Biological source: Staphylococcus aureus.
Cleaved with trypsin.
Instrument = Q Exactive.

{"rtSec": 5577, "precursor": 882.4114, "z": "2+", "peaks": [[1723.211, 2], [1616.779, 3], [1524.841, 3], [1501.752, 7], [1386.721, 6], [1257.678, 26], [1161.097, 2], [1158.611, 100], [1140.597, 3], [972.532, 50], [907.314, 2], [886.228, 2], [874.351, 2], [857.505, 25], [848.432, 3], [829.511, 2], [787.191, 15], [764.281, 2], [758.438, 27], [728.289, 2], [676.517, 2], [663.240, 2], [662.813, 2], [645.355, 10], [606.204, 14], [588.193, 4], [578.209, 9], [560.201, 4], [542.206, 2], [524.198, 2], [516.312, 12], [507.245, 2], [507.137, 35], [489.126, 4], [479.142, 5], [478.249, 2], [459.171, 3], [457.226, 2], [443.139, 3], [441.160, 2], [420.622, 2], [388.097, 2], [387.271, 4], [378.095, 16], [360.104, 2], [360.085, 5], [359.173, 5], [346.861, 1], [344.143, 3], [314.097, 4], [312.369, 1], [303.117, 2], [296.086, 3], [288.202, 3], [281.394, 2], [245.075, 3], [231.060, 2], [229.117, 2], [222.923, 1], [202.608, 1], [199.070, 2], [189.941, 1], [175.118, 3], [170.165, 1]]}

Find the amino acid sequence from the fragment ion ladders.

The neutral mass calculated from the precursor m/z 882.4114 and charge 2+ is 1762.808 Da.

The y ions, taken from the C-terminus, build up from water plus a proton (19.018):
y1 175.118: +156.100 = R
y2 288.202: +113.084 = L/I
y3 387.271: +99.069 = V
y4 516.312: +129.041 = E
y5 645.355: +129.043 = E
y6 758.438: +113.083 = L/I
y7 857.505: +99.067 = V
y8 972.532: +115.027 = D
y9 1158.611: +186.079 = W
y10 1257.678: +99.067 = V
y11 1386.721: +129.043 = E
y12 1501.752: +115.031 = D
y13 1616.779: +115.027 = D
Intact peptide (MH+) less the final y ion: 147.04 = M(+15.99)

With a proton (1.007) as the starting point, the b ladder from the N-terminus reads:
b? 378.095: +377.088 = a gap that this step does not resolve
b? 507.137: +129.042 = E
b? 606.204: +99.067 = V
b? 907.314: +301.110 = a gap that could be D + W

M[+15.9949]DDEVWDVLEEVIR, calculated mass 1762.808 Da, is the peptide that was matched. Telling L from I takes more than these masses.

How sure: almost certain
Peaks accounted for:
175.118 y_1
199.070 b_2-CH4SO
229.117 internal EV
231.060 internal DD
245.075 internal DE
288.202 y_2
314.097 b_3-CH4SO
344.143 internal DEV
360.085 b_3-H2O
360.104 internal DDE
378.095 b_3
387.271 y_3
443.139 b_4-CH4SO
457.226 internal DVLE
459.171 internal DDEV
479.142 a_4
489.126 b_4-H2O
507.137 b_4
516.312 y_4
542.206 b_5-CH4SO
578.209 a_5
588.193 b_5-H2O
606.204 b_5
645.355 y_5
728.289 b_6-CH4SO
758.438 y_6
857.505 y_7
907.314 b_7
972.532 y_8
1140.597 y_9-H2O
1158.611 y_9
1257.678 y_10
1386.721 y_11
1501.752 y_12
1616.779 y_13